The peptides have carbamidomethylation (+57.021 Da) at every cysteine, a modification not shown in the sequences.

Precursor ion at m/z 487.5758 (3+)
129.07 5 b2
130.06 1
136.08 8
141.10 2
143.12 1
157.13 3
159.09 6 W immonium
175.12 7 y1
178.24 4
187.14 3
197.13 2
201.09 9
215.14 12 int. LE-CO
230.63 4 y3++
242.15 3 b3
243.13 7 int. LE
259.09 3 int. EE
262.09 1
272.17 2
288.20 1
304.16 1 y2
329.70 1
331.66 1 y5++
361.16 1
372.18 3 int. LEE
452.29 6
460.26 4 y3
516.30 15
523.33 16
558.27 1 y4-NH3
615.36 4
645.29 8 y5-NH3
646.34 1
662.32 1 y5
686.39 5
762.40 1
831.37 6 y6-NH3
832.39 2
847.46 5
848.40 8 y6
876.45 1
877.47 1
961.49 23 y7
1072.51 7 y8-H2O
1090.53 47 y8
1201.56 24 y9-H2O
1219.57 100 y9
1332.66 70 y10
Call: GALEELWSDRER - very high
Formula: C62H97N19O22 | Mass error: +0.0 ppm | Bonds covered: 9 of 11 | Neutral mass: 1459.706 Da | Residues whose order the peaks leave open: G1-A2, S8-D9

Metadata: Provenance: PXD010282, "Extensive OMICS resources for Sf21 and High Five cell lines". Organisms in this study: Spodoptera frugiperda and Trichoplusia ni. Conditions of this sample: strain: High Five; material: cells; extract: tryptic peptides, high pH reversed-phase prefractionated; method: MaxQuant Andromeda peak list, HCD FTMS. The peptides come from proteins digested with trypsin. The peak lists were processed by MaxQuant, which moves fragments of known charge to their 1+ m/z.